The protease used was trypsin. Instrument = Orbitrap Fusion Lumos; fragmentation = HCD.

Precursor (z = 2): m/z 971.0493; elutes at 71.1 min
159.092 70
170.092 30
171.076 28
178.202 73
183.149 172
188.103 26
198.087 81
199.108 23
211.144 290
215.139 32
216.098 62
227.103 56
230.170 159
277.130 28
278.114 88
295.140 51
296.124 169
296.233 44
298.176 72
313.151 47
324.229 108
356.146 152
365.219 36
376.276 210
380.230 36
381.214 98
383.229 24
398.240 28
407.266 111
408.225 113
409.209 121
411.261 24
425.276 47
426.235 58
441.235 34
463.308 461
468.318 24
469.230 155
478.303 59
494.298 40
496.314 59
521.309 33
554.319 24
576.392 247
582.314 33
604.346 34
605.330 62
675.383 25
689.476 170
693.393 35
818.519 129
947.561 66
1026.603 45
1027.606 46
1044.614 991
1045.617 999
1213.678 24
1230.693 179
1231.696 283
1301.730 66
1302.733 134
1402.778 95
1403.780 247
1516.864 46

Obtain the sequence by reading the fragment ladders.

In neutral form, the 2+ precursor at m/z 971.0493 has a mass of 1940.084 Da.

y series from the C-terminal end, starting value H2O + H+ (19.018):
y1 376.276: +357.258 = K(+229.16)
y2 463.308: +87.032 = S
y3 576.392: +113.084 = L/I
y4 689.476: +113.084 = L/I
y5 818.519: +129.043 = E
y6 947.561: +129.042 = E
y7 1044.614: +97.053 = P
y8 1230.693: +186.079 = W
y9 1301.730: +71.037 = A
y10 1402.778: +101.048 = T
Step from the final y ion to the whole peptide (MH+): 538.31 = an unread stretch

The b ladder begins at 1.007 (a proton) and is read from the N-terminus:
b2 216.098: +215.091 = possibly N + T, or Q + S (order not shown)
b3 313.151: +97.053 = P
b4 426.235: +113.084 = L/I

Joining the ladders at b 426.235 and y 1402.778: 113.09 = L/I

Putting the steps together: [215.091 Da]PLLTAWPEELLSK(tmt). This is not a full sequence. Leu and Ile weigh the same, so both are written L.

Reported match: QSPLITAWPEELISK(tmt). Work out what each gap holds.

215.091: QS, 215.091 by calculation
The whole peptide comes to 1940.082 Da, against 1940.084 measured.

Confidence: 99%
Explained peaks: y1 +K(tmt) = 376.28 | y2 +S = 463.31 | y3 +I = 576.39 | y4 +L = 689.48 | y5 +E = 818.52 | y6 +E = 947.56 | y7 +P = 1044.61 | y8 +W = 1230.69 | y9 +A = 1301.73 | y10 +T = 1402.78 | b2 +QS = 216.10 | b3 +P = 313.15 | b4 +L = 426.24 | y7-H2O = 1026.60 | y8-NH3 = 1213.68 | b2-H2O = 198.09 | b3-H2O = 295.14 | b3-NH3 = 296.12 | b4-H2O = 408.23 | b4-NH3 = 409.21 | b5-H2O = 521.31 | b7-H2O = 693.39 | a2 = 188.10 | a4 = 398.24 | int(PL-CO) = 183.15 | int(PE-CO) = 199.11 | int(PL) = 211.14 | int(IT) = 215.14 | int(PE) = 227.10 | int(SPL) = 298.18 | int(PLI) = 324.23 | int(PEE) = 356.15 | int(SPLI) = 411.26 | int(PLIT) = 425.28 | int(PEEL) = 469.23 | int(PLITA) = 496.31 | int(PEELI) = 582.31 | imm(W) = 159.09 | intact tag = 230.17 | y7-H2O iso1 = 1027.61 | y7 iso1 = 1045.62